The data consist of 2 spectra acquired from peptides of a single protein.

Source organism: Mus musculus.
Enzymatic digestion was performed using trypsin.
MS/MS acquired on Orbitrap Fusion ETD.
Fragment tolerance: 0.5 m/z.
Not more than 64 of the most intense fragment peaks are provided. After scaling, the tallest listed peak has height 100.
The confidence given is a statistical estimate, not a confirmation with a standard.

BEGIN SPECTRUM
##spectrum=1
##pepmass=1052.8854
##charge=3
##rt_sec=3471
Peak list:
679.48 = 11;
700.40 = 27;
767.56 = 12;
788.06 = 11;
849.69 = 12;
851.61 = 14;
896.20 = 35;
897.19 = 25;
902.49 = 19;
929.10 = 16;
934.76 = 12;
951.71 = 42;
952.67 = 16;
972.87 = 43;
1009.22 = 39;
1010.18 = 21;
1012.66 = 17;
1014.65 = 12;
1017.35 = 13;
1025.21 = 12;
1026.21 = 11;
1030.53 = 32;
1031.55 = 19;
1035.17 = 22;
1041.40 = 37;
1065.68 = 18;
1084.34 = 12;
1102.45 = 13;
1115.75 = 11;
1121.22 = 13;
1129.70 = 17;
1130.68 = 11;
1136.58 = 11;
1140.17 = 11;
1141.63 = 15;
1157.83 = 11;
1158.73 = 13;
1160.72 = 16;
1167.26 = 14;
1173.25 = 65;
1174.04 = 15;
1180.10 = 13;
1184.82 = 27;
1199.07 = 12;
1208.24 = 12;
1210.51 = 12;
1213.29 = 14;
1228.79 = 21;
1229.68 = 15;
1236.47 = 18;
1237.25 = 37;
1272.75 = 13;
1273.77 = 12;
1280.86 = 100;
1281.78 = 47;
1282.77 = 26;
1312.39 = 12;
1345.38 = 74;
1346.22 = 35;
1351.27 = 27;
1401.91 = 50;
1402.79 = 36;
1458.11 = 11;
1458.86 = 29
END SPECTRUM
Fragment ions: {"y6+": 700.40, "y8+ +SD": 902.49, "y9+ +Q": 1030.53, "y10+ +K": 1158.73, "y12++ +AQ": 679.48, "y15++ +KSE": 851.61, "y17++ +EA": 951.71, "y18++ +D": 1009.22, "y19++ +L": 1065.68, "y20++ +Q": 1129.70, "y21++ +S": 1173.25, "y22++ +Q": 1237.25, "y23++ +S": 1280.86, "y24++ +E": 1345.38, "y25++ +L": 1401.91, "y26++ +L": 1458.11, "y26+++": 972.87, "y10-NH3+": 1141.63, "y9+ isotope": 1031.55}
Assignment: QLLLESQSQLDEAKSEAQKQSDELALVR
Chance of being right: 99%

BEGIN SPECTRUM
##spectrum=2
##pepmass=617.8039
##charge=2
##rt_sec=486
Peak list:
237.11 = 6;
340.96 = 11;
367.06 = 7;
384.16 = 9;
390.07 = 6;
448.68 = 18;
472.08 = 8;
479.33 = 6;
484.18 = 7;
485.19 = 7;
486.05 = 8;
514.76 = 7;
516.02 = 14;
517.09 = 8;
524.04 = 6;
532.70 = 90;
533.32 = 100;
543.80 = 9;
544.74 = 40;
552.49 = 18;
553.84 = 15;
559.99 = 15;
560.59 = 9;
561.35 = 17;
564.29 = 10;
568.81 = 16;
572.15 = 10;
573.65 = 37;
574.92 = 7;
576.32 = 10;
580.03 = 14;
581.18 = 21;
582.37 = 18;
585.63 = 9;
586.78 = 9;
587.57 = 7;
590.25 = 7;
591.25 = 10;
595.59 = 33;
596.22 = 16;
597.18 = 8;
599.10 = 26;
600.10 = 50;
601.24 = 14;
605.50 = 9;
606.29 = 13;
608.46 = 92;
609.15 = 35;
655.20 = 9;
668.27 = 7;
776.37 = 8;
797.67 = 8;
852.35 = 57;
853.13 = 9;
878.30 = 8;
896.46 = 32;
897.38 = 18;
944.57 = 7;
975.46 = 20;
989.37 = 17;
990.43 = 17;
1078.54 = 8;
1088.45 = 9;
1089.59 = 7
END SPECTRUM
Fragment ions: {"y8+": 975.46, "y9++ +Q": 552.49, "b5+": 581.18, "b7+ +RD": 852.35, "b8+ +H": 989.37, "b9+ +V": 1088.45, "b9++": 544.74, "y8-H2O++": 479.33, "b5-NH3+": 564.29, "a4+": 390.07, "p-H2O++": 608.46, "b9+ isotope": 1089.59}
Assignment: MQASYRDHVK
Chance of being right: 99%

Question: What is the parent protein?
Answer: Ribosome-binding protein 1 (Rrbp1, Q99PL5).